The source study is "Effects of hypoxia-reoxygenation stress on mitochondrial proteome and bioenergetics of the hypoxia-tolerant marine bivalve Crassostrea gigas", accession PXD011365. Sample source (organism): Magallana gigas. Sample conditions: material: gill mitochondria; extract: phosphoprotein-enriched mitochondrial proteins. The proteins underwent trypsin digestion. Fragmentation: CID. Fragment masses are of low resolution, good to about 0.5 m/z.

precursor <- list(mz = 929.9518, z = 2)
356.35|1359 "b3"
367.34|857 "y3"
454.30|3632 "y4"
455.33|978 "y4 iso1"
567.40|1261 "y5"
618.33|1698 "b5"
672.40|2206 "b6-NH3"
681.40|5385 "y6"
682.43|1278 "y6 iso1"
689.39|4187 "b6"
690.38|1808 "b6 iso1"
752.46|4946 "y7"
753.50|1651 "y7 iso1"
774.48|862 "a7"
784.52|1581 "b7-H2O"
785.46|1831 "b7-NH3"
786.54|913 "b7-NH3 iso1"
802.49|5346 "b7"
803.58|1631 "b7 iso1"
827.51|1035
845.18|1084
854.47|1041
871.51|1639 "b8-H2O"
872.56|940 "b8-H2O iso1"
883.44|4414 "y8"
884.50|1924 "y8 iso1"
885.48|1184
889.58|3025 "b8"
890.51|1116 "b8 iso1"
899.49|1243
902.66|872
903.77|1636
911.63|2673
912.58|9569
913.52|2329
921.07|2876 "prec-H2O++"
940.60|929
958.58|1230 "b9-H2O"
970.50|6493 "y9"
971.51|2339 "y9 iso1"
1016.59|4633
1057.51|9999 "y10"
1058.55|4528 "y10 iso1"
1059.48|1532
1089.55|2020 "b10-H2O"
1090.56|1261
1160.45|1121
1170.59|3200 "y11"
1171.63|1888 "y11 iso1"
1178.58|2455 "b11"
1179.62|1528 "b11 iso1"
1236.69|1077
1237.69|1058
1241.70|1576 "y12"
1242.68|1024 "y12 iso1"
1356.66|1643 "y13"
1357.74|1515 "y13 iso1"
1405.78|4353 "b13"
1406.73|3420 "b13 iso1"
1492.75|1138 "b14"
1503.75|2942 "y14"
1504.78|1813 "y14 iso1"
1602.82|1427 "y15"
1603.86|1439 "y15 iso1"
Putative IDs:
- [Carbamidomethyl]-AQVFDALSSMANISGYK: low, 60%
Precursor neutral mass: 1857.889 Da